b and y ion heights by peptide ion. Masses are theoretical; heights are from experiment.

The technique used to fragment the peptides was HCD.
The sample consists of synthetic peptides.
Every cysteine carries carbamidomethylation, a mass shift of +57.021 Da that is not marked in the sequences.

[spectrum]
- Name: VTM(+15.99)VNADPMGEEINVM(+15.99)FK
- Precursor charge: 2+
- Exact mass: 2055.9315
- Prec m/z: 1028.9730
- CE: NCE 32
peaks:
147.113 / 0.040 <y1>
201.123 / 0.070 <b2>
294.181 / 0.120 <y2>
348.159 / 0.800 <b3>
441.217 / 0.400 <y3>
447.227 / 0.270 <b4>
540.285 / 0.160 <y4>
561.270 / 0.140 <b5>
632.307 / 0.230 <b6>
654.328 / 0.360 <y5>
655.810 / 0.100 <y11++>
747.334 / 0.230 <b7>
767.412 / 0.160 <y6>
896.455 / 0.150 <y7>
975.427 / 0.040 <b9>
1025.497 / 0.070 <y8>
1082.519 / 0.270 <y9>
1161.491 / 0.020 <b11>
1213.559 / 0.070 <y10>
1310.612 / 1.000 <y11>
1425.639 / 0.220 <y12>
1496.676 / 0.100 <y13>
1610.719 / 0.090 <y14>

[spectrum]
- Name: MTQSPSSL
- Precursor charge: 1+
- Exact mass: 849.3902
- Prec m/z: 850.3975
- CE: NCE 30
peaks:
219.134 / 0.070 <y2>
233.095 / 0.040 <b2>
306.166 / 0.070 <y3>
361.154 / 0.090 <b3>
403.219 / 1.000 <y4>
448.186 / 0.210 <b4>
490.251 / 0.280 <y5>

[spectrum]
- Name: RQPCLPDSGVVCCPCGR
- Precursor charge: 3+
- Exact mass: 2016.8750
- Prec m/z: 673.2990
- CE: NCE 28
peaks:
175.119 / 0.010 <y1>
232.140 / 0.040 <y2>
245.116 / 0.050 <y4++>
271.629 / 0.010 <b4++>
285.167 / 0.070 <b2>
325.131 / 0.060 <y5++>
328.171 / 0.010 <b5++>
392.171 / 0.030 <y3>
405.146 / 0.230 <y6++>
454.680 / 0.190 <y7++>
477.727 / 0.040 <b8++>
489.224 / 0.480 <y4>
504.215 / 0.020 <y8++>
506.237 / 0.240 <b9++>
542.250 / 0.110 <b4>
555.772 / 0.230 <b10++>
605.306 / 0.070 <b11++>
649.254 / 0.450 <y5>
655.334 / 0.420 <b5>
682.281 / 0.150 <y12++>
685.321 / 0.030 <b12++>
765.337 / 0.010 <b13++>
809.285 / 1.000 <y6>
867.414 / 0.110 <b7>
908.354 / 0.780 <y7>
954.446 / 0.070 <b8>
1007.422 / 0.040 <y8>
1011.468 / 0.620 <b9>
1064.443 / 0.050 <y9>
1110.536 / 0.470 <b10>
1151.475 / 0.030 <y10>
1209.604 / 0.130 <b11>
1266.502 / 0.020 <y11>
1363.555 / 0.050 <y12>
1529.666 / 0.010 <b13>

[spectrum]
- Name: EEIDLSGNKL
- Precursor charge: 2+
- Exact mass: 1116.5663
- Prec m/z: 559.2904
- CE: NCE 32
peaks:
132.102 / 0.160 <y1>
259.092 / 0.670 <b2>
260.197 / 0.440 <y2>
316.192 / 0.060 <y6++>
372.177 / 0.040 <b3>
374.240 / 0.110 <y3>
431.261 / 0.310 <y4>
487.203 / 0.120 <b4>
518.293 / 0.890 <y5>
600.288 / 0.040 <b5>
631.377 / 0.550 <y6>
746.404 / 1.000 <y7>
859.488 / 0.520 <y8>
988.531 / 0.040 <y9>

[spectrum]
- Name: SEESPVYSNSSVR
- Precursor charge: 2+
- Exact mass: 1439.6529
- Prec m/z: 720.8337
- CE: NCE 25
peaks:
175.119 / 0.030 <y1>
217.082 / 0.520 <b2>
346.124 / 0.250 <b3>
361.219 / 0.030 <y3>
433.157 / 0.300 <b4>
448.251 / 0.040 <y4>
504.759 / 0.540 <y9++>
530.209 / 0.040 <b5>
548.275 / 0.210 <y10++>
562.294 / 0.070 <y5>
612.796 / 0.050 <y11++>
629.278 / 0.080 <b6>
649.326 / 0.330 <y6>
792.341 / 0.060 <b7>
812.390 / 0.410 <y7>
879.373 / 0.010 <b8>
911.458 / 0.090 <y8>
1008.511 / 1.000 <y9>
1095.543 / 0.260 <y10>
1224.585 / 0.130 <y11>

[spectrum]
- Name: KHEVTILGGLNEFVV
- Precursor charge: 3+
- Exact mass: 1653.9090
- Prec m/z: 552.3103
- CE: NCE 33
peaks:
118.086 / 0.460 <y1>
217.155 / 0.230 <y2>
266.161 / 0.040 <b2>
354.706 / 0.020 <b6++>
395.204 / 0.030 <b3>
411.248 / 0.020 <b7++>
439.758 / 0.010 <b8++>
468.269 / 0.100 <b9++>
494.272 / 0.060 <b4>
524.811 / 0.120 <b10++>
581.833 / 0.410 <b11++>
595.320 / 0.060 <b5>
607.309 / 0.010 <y5>
646.354 / 1.000 <b12++>
708.404 / 0.140 <b6>
719.888 / 0.180 <b13++>
720.393 / 0.150 <y6>
769.422 / 0.060 <b14++>
821.488 / 0.110 <b7>
878.509 / 0.030 <b8>
935.531 / 0.070 <b9>
1048.615 / 0.080 <b10>
1162.658 / 0.020 <b11>
1291.700 / 0.040 <b12>

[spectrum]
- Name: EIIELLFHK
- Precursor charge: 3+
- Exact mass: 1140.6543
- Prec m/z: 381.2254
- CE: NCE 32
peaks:
147.113 / 0.210 <y1>
216.124 / 0.020 <y3++>
243.134 / 0.850 <b2>
272.666 / 0.130 <y4++>
284.172 / 1.000 <y2>
329.208 / 0.070 <y5++>
356.218 / 0.210 <b3>
393.729 / 0.030 <y6++>
431.240 / 0.770 <y3>
450.271 / 0.050 <y7++>
485.261 / 0.030 <b4>
544.324 / 0.540 <y4>
657.408 / 0.560 <y5>
786.451 / 0.420 <y6>
899.535 / 0.020 <y7>

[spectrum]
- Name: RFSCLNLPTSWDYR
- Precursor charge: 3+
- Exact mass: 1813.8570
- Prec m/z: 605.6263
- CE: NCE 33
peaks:
175.119 / 0.070 <y1>
276.123 / 0.040 <b4++>
304.177 / 0.020 <b2>
332.665 / 0.030 <b5++>
338.182 / 0.590 <y2>
389.687 / 0.030 <b6++>
391.209 / 0.040 <b3>
446.229 / 0.150 <b7++>
453.209 / 0.060 <y3>
462.714 / 0.200 <y7++>
551.240 / 0.480 <b4>
639.289 / 0.100 <y4>
664.324 / 0.250 <b5>
726.321 / 0.250 <y5>
778.366 / 0.960 <b6>
827.368 / 0.290 <y6>
891.451 / 0.250 <b7>
924.421 / 1.000 <y7>
1037.505 / 0.040 <y8>
1151.548 / 0.010 <y9>

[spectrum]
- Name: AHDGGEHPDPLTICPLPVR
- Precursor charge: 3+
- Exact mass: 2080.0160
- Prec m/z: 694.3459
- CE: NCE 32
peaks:
175.119 / 0.350 <y1>
186.124 / 0.100 <y3++>
209.103 / 0.900 <b2>
324.130 / 0.150 <b3>
352.641 / 0.100 <b7++>
371.240 / 0.150 <y3>
381.152 / 0.100 <b4>
458.681 / 0.980 <b9++>
484.324 / 0.100 <y4>
507.207 / 0.110 <b10++>
563.749 / 0.270 <b11++>
567.216 / 0.170 <b6>
581.377 / 0.930 <y5>
583.342 / 0.210 <y10++>
614.273 / 0.240 <b12++>
670.815 / 0.100 <b13++>
689.382 / 0.080 <y12++>
704.275 / 0.410 <b7>
741.408 / 0.810 <y6>
750.830 / 0.120 <b14++>
854.492 / 0.320 <y7>
879.454 / 0.140 <y16++>
916.354 / 0.290 <b9>
936.967 / 0.450 <y17++>
955.539 / 0.500 <y8>
1068.623 / 0.080 <y9>
1126.491 / 0.070 <b11>
1165.676 / 1.000 <y10>
1280.703 / 0.080 <y11>
1377.756 / 0.210 <y12>

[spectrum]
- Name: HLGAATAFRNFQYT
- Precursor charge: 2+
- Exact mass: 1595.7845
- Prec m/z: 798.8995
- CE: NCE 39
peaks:
120.066 / 0.020 <y1>
251.150 / 1.000 <b2>
308.172 / 0.110 <b3>
379.209 / 0.090 <b4>
450.246 / 0.030 <b5>
520.275 / 0.030 <b10++>
551.294 / 0.010 <b6>
574.280 / 0.020 <y9++>
622.331 / 0.020 <b7>
828.400 / 0.040 <y6>
975.468 / 0.040 <y7>
1046.505 / 0.070 <y8>
1147.553 / 0.060 <y9>
1218.590 / 0.080 <y10>
1289.627 / 0.050 <y11>
1346.649 / 0.480 <y12>
1459.733 / 0.190 <y13>